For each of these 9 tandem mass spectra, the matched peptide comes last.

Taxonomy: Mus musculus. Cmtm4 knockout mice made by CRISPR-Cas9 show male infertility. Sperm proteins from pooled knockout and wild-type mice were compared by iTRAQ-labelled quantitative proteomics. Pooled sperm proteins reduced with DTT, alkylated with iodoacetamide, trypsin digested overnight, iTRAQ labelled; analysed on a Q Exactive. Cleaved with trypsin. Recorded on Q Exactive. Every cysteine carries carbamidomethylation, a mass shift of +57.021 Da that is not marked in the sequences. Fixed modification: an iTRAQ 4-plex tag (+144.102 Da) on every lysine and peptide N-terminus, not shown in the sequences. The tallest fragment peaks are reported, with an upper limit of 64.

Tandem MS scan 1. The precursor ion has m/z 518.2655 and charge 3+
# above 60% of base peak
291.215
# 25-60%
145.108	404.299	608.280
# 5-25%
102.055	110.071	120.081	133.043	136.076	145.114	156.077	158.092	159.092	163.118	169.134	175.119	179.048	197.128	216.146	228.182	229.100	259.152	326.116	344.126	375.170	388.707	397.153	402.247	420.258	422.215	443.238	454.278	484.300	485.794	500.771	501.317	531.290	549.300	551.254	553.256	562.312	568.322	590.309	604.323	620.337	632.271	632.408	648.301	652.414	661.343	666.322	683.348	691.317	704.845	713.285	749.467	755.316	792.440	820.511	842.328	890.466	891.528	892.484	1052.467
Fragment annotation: 145.11: cleaved tag | 175.12: y1 | 484.30: b3-NH3 | 120.08: imm(F) | 133.04: imm(C(cam)) | 648.30: y10++ | 1052.47: y8 | 713.29: y5 | 842.33: y6 | 158.09: y1-NH3 | 500.77: b7++ | 102.06: imm(E) | 553.26: y4
Possible sequences:
  LSRPLECACFR [fairly high]
Chemical formula: C63[13C]3H109N20[15N]O18S2 | Matched intensity: 16% | Residues the ladder does not order: S2-R3, P4-L5, A8-F10

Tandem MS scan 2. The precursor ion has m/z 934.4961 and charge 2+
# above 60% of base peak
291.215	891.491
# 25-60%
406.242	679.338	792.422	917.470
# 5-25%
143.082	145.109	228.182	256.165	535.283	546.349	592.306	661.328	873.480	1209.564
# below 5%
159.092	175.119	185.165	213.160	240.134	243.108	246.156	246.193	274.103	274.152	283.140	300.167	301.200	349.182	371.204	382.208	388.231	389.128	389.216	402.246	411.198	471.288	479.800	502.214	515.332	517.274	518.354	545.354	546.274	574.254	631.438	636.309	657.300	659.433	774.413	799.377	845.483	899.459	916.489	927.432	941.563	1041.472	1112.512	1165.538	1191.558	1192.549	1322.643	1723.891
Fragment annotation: 145.11: cleaved tag | 1209.56: y10 | 546.35: b2 | 659.43: b3 | 631.44: a3 | 518.35: a2 | 175.12: y1 | 1322.64: y11 | 159.09: imm(W) | 274.15: b1 | 799.38: y6 | 471.29: b6++ | 1192.55: y10-NH3 | 636.31: y5 | 246.16: a1 | 1112.51: y9 | 941.56: b6 | 1191.56: y10-H2O | 1041.47: y8 | 927.43: y7 | 349.18: y3
Possible sequences:
  EKLPANQYTWSSR [fairly high]
Chemical formula: C78[13C]6H130N22[15N]2O24 | Matched intensity: 15% | Residues the ladder does not order: T9-W10

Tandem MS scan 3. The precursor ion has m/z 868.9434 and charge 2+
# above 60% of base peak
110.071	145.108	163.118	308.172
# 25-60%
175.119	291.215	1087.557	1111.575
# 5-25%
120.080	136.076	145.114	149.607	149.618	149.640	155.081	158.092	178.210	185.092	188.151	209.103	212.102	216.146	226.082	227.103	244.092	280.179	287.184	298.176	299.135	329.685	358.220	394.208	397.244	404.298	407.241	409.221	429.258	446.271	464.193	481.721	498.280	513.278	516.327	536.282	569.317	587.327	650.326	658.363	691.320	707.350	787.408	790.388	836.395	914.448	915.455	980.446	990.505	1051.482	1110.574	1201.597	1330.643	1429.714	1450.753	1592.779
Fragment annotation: 145.11: cleaved tag | 308.17: b1 | 175.12: y1 | 1087.56: y9 | 136.08: imm(Y) | 280.18: a1 | 1201.60: y10 | 536.28: b3 | 407.24: b2 | 650.33: b4 | 691.32: y5 | 990.51: y8 | 158.09: y1-NH3 | 464.19: y3 | 1330.64: y11 | 298.18: internal PSL | 299.14: internal NPS | 1429.71: y12 | 790.39: y6 | 397.24: internal PSLV
Possible sequences:
  YVENPSLVLNCER [high]
Chemical formula: C72[13C]3H121N20[15N]O24S | Matched intensity: 37% | Residues the ladder does not order: S6-L7, L9-N10, C11-E12

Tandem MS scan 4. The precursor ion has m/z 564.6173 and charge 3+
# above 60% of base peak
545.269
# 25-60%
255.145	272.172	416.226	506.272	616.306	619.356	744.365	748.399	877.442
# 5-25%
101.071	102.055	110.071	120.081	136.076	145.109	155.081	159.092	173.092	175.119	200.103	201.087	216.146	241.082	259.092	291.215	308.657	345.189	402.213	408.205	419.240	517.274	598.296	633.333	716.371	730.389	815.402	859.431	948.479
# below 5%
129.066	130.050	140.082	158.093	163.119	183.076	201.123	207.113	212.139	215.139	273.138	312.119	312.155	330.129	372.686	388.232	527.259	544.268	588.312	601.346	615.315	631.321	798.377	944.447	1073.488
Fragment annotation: 545.27: b4 | 506.27: y4 | 616.31: b5 | 619.36: y5 | 748.40: y6 | 416.23: b3 | 255.15: y2-NH3 | 744.37: b6 | 877.44: y7 | 272.17: y2 | 948.48: y8 | 175.12: y1 | 419.24: y3 | 345.19: b2 | 201.09: internal EA | 102.06: imm(E) | 815.40: b7 | 517.27: a4 | 120.08: imm(F) | 200.10: internal AQ | 730.39: y6-H2O | 101.07: imm(Q) | 859.43: y7-H2O | 259.09: internal EE | 241.08: internal EE-H2O | 598.30: b5-H2O | 145.11: cleaved tag | 216.15: b1 | 173.09: internal EA-CO | 716.37: a6 | 402.21: y3-NH3 | 183.08: internal EA-H2O | 944.45: b8 | 158.09: y1-NH3 | 330.13: internal EAE | 388.23: a3 | 527.26: b4-H2O | 1073.49: b9 | 798.38: b7-NH3 | 201.12: internal LS | 312.12: internal EAE-H2O | 601.35: y5-H2O | 588.31: a5
Possible sequences:
  AEAEAQAEELSFPR [high]
Chemical formula: C70[13C]3H114N19[15N]O26 | Matched intensity: 86% | Residues the ladder does not order: none

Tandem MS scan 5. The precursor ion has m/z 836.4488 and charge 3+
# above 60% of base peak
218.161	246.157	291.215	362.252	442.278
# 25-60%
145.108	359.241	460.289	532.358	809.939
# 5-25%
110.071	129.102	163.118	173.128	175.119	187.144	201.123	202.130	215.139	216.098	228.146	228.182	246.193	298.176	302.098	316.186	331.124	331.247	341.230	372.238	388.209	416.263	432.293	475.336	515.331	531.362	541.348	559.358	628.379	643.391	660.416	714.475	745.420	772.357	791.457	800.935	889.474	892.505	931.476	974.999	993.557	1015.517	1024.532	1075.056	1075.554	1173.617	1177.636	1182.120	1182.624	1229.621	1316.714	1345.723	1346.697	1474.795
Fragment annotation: 291.22: y1 | 442.28: b3-H2O | 246.16: b1 | 362.25: y2 | 218.16: a1 | 145.11: cleaved tag | 532.36: y4 | 460.29: b3 | 359.24: b2 | 809.94: y14++ | 1177.64: y10 | 187.14: internal IT-CO | 541.35: b4-H2O | 745.42: y13++ | 1075.55: y19++ iso1 | 975.00: y17++ | 215.14: internal IT | 475.34: y3 | 643.39: y5-NH3 | 173.13: internal TV-CO | 331.25: a2 | 1024.53: y18++ | 1075.06: y19++ | 559.36: b4 | 660.42: y5 | 791.46: y6 | 1316.71: y11-NH3 | 216.10: internal SQ | 331.12: internal SQD | 628.38: b5-H2O | 892.51: y7 | 201.12: internal TV | 432.29: a3 | 889.47: b7 | 302.10: internal DEG | 800.94: y14-H2O++ | 341.23: b2-H2O | 931.48: y16++ | 515.33: y4-NH3 | 531.36: a4 | 993.56: y8
Possible sequences:
  TITVSQDEGVRPSTTMQGLAK [high]
Chemical formula: C100[13C]6H183N29[15N]2O36S | Matched intensity: 83% | Residues the ladder does not order: Q6-D7, G9-R11, P12-S13

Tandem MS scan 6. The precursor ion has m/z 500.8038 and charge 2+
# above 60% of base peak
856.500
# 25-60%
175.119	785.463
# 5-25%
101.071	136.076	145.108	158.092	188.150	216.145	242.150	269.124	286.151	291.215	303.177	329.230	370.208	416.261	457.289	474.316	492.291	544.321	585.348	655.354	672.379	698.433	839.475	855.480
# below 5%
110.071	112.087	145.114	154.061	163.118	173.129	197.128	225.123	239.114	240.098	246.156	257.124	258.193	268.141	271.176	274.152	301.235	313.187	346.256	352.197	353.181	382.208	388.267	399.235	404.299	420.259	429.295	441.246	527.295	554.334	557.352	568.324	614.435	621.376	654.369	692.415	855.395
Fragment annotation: 785.46: y6 | 175.12: y1 | 585.35: b4 | 672.38: y5 | 457.29: b3 | 145.11: cleaved tag | 216.15: b1 | 544.32: y4 | 188.15: a1 | 286.15: y2-NH3 | 329.23: b2 | 242.15: internal LQ | 416.26: y3 | 370.21: internal LQQ | 158.09: y1-NH3 | 655.35: y5-NH3 | 492.29: p-NH3++ | 303.18: y2 | 698.43: b5 | 101.07: imm(Q) | 399.24: y3-NH3 | 527.30: y4-NH3 | 429.30: a3 | 257.12: internal QQ | 301.24: a2 | 557.35: a4 | 112.09: imm(R-NH3) | 568.32: b4-NH3
Possible sequences:
  ALQQLQR [high]
Chemical formula: C40[13C]3H77N14[15N]O12 | Matched intensity: 58% | Residues the ladder does not order: none

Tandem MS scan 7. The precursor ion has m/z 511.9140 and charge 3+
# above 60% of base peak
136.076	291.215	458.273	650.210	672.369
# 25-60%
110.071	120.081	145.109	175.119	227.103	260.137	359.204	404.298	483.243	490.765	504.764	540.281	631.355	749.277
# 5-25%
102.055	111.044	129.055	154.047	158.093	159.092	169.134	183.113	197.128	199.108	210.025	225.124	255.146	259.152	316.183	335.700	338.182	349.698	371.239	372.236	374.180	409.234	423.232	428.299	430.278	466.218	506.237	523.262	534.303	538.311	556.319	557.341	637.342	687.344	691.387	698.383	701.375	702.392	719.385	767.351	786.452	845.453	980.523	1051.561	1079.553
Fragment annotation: 136.08: imm(Y) | 175.12: y1 | 145.11: cleaved tag | 159.09: imm(W) | 523.26: y4 | 767.35: b5 | 158.09: y1-NH3 | 506.24: p-NH3+++
Possible sequences:
  SDYWAMLAYNR [fairly high]
Chemical formula: C67[13C]3H100N17[15N]O19S | Matched intensity: 15% | Residues the ladder does not order: S1-A5, M6-L7, A8-N10

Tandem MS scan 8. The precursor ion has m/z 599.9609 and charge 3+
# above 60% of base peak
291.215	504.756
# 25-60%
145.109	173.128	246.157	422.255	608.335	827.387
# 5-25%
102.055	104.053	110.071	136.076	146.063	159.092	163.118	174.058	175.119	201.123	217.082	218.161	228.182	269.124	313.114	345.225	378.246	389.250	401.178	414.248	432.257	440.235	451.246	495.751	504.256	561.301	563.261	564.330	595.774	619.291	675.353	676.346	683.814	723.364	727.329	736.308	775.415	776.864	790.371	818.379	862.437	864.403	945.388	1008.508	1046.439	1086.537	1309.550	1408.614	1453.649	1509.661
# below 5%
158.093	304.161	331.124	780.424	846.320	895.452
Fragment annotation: 504.76: y6++ | 291.22: y1 | 608.34: y3 | 422.26: y2 | 246.16: b1 | 145.11: cleaved tag | 727.33: y10++ | 218.16: a1 | 790.37: b6 | 440.24: y5++ | 776.86: y11++ | 723.36: y4 | 345.23: b2 | 495.75: y6-H2O++ | 159.09: imm(W) | 1453.65: y10 | 102.06: imm(E) | 561.30: b4 | 619.29: y8++ | 432.26: b3 | 414.25: b3-H2O | 401.18: internal DER | 1008.51: y6 | 313.11: internal SEN-H2O | 595.77: b9++ | 104.05: imm(M) | 217.08: internal SE | 862.44: y5-NH3 | 683.81: y9++ | 331.12: internal SEN
Possible sequences:
  TVSENDERDWMK [high]
Chemical formula: C70[13C]6H120N20[15N]2O26S | Matched intensity: 60% | Residues the ladder does not order: N5-D6

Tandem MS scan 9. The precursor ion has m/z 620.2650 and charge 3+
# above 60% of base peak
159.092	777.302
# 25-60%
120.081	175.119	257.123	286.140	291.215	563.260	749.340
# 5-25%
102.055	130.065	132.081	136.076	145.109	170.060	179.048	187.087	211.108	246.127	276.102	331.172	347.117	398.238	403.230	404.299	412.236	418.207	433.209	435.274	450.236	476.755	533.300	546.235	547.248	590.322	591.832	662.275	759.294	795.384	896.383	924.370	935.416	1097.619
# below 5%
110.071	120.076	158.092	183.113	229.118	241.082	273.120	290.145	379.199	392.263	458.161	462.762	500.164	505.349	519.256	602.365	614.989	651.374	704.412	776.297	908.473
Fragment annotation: 159.09: imm(W) | 777.30: b6 | 120.08: imm(F) | 749.34: y5 | 175.12: y1 | 563.26: y4 | 662.28: b5 | 924.37: b7 | 935.42: y6 | 331.17: b2 | 145.11: cleaved tag | 759.29: b6-H2O | 403.23: y3 | 418.21: b3 | 547.25: b4 | 347.12: internal WC | 546.24: y4-NH3 | 102.06: imm(E) | 229.12: internal ID | 158.09: y1-NH3 | 519.26: a4 | 273.12: y2-NH3 | 290.15: y2
Possible sequences:
  GESEDDFWWCIDR [high]
Chemical formula: C79[13C]3H111N20[15N]O27S | Matched intensity: 57% | Residues the ladder does not order: G1-E2